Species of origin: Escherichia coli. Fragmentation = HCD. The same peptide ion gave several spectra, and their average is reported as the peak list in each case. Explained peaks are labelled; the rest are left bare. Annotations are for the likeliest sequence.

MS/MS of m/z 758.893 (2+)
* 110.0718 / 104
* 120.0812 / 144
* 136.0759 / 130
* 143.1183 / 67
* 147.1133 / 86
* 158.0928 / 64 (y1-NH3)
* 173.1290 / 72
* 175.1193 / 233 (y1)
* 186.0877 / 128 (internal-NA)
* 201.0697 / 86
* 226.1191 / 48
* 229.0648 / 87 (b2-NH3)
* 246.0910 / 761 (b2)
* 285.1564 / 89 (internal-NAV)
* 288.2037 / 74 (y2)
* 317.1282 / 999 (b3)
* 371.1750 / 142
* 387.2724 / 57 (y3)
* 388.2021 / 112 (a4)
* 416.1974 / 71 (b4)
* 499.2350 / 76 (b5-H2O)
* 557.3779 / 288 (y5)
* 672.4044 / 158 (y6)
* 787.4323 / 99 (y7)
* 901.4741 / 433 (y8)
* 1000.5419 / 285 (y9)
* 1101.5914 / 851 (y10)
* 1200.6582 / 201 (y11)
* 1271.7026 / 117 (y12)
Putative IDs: {"MNAVTVNDDGLVLR": "near certain, 99%"}
Molecular formula: C63H109N19O22S
Calculated monoisotopic mass: 1515.7715 Da
Share of listed intensity explained: 86%
Cleavages seen: 11 of 13
Organism: Escherichia coli
Stretches of unproven order: M1-N2, G10-L11